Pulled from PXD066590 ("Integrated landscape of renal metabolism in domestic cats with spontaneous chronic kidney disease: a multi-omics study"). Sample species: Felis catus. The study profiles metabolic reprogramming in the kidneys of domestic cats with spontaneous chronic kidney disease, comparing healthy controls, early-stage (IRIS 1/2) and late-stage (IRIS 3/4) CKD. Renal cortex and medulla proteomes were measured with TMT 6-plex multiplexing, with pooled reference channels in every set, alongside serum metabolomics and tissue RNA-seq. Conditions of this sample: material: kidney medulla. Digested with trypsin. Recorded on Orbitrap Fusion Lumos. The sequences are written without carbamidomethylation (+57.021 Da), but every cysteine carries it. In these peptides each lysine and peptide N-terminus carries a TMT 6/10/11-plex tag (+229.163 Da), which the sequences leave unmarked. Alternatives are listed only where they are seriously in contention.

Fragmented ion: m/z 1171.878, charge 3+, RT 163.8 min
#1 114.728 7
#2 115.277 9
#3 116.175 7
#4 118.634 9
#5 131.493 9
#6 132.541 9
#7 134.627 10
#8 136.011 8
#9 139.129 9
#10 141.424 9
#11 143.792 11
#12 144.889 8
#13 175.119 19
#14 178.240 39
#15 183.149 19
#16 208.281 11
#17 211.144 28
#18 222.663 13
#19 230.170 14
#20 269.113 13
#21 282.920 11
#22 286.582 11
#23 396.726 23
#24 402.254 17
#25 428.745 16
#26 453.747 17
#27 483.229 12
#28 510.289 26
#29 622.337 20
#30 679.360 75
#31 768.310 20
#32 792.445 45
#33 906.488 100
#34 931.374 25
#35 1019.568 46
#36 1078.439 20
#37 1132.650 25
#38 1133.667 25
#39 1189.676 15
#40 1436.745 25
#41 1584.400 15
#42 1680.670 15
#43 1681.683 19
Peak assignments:
- 175.12: y_1 +R
- 768.31: y_6
- 931.37: y_7 +Y
- 1078.44: y_8 +F
- 1680.67: y_13
- 402.25: b_2 +TA
- 622.34: b_4 +GY
- 679.36: b_5 +G
- 792.45: b_6 +I
- 906.49: b_7 +N
- 1019.57: b_8 +I
- 1132.65: b_9 +L
- 1189.68: b_10 +G
- 183.15: int(PL-CO)
- 211.14: int(PL)
- 230.17: intact tag
- 1681.68: y_13 M+1
ID: TAGYGINILGMDPLSTPFDNEFYNGFCDR
Match confidence: 90%
Runners-up: nothing close
PTMs: only the fixed ones | Chemical formula: C154[13C]4H230N37[15N]O49S2 | Bonds covered: 13 of 28 | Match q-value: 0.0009 | Taxon: Felis catus | Measured neutral mass: 3512.612 Da | Order taken from the database: T1-A2, G3-Y4, M11-T16, P17-E21, N24-D28